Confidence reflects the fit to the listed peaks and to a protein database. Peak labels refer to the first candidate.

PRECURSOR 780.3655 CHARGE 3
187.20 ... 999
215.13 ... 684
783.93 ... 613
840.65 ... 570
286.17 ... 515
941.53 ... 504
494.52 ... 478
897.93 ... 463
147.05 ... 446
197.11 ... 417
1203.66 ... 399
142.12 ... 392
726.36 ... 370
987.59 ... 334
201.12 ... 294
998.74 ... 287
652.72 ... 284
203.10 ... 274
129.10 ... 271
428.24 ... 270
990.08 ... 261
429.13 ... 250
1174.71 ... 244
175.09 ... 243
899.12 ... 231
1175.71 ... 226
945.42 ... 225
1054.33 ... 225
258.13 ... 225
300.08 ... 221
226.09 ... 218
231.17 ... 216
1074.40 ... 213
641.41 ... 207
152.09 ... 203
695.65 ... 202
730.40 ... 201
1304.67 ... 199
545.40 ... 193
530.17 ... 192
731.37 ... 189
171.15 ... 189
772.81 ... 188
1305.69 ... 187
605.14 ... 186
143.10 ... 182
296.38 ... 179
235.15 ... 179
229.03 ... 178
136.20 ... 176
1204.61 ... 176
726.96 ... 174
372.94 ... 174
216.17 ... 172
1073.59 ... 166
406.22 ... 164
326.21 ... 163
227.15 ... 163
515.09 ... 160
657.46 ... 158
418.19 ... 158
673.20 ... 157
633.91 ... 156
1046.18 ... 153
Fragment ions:
- 129.10: y1-18
- 147.05: y1
- 187.20: a2
- 197.11: b2-18
- 215.13: b2
- 258.13: y2-17
- 326.21: b3-18
- 406.22: y3
- 494.52: y8^2+
- 545.40: b5
- 652.72: y11^2+
- 726.36: y12^2+
- 783.93: y13^2+
- 840.65: y14^2+
- 897.93: y15^2+
- 941.53: y16^2+
- 987.59: y8
- 998.74: y17^2+
- 1203.66: y10
- 1204.61: y10 isotope
- 1304.67: y11
- 1305.69: y11 isotope
Rank 1: LTENSDLDFTTDARPEQMQK [0.99]
PTMs: none; Chemical formula: C97H155N27O38S; Theoretical neutral mass: 2338.0747 Da; Explained intensity: 48%; Backbone bonds with an ion: 12 of 19; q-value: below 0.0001; Species: Mycolicibacterium smegmatis; Neutral mass: 2338.075 Da; Order not shown by the fragments: L1-T2, T11-D12, A13-Q17, M18-Q19

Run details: Taxon: Mycolicibacterium smegmatis. Experimental condition: material: whole cells; medium: Middlebrook 7H9; time: mid-exponential phase (OD600 0.8); genotype: wild type. Proteolysis: trypsin. Acquired on Orbitrap Fusion. Fragment masses are of low resolution, good to about 0.5 m/z.